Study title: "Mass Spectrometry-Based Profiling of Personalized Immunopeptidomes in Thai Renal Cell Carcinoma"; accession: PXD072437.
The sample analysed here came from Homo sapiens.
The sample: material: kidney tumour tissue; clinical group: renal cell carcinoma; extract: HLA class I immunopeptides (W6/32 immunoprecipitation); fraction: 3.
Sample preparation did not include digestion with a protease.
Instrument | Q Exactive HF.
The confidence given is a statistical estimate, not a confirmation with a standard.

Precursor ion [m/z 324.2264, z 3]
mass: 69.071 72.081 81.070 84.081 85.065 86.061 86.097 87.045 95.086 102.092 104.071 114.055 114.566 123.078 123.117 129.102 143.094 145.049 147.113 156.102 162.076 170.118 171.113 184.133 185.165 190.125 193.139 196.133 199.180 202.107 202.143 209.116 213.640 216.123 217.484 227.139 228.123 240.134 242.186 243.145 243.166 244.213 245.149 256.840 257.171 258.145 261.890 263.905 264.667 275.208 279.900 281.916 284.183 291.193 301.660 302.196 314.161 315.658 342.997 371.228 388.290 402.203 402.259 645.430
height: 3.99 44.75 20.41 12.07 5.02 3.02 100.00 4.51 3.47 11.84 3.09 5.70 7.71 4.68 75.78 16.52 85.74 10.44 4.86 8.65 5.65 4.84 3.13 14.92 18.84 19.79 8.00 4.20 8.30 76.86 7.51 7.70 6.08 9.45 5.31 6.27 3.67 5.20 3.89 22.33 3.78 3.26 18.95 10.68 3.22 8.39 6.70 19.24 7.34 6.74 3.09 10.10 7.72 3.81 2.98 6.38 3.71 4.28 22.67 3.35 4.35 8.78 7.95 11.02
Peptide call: VILGSIIKK (confidence 55%); none of these (confidence 45%)
Neutral mass: 969.657 Da
Ions assigned: 72.081: immonium V | 84.081: immonium K-NH3 | 86.097: immonium L/I | 129.102: y1-H2O | 147.113: y1 | 185.165: a2 | 240.134: internal LGS-H2O | 258.145: internal LGS | 275.208: y2 | 371.228: internal ILGS | 388.290: y3 | 645.430: y6